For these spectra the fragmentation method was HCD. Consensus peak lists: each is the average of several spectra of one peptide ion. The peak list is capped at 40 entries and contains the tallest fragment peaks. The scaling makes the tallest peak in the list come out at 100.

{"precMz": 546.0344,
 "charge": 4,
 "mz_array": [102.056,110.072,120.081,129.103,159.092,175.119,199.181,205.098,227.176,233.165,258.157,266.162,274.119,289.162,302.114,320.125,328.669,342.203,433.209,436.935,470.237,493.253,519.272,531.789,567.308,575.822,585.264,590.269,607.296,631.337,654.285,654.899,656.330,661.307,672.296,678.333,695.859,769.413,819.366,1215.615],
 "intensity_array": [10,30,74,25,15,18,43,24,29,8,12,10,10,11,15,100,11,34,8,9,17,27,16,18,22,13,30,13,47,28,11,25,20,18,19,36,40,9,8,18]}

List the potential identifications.
KAAIDNAIHQAQELANGFNR (confidence 0.99)

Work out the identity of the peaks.
120.08  immonium F
607.30  y5
695.86  b13(2+)
678.33  y6
110.07  immonium H
631.34  b12(2+)
493.25  y4
205.10  internal-GF
567.31  b11(2+)
175.12  y1
531.79  b10(2+)
590.27  y5-NH3
289.16  y2
102.06  immonium E

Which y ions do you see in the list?
y1, y2, y4, y5 and y6.

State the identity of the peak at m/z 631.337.
The annotation at m/z 631.337 is b12(2+), which stands for the first 12 residues (KAAIDNAIHQAQ), charge 2+.

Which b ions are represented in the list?
b10, b11, b12 and b13.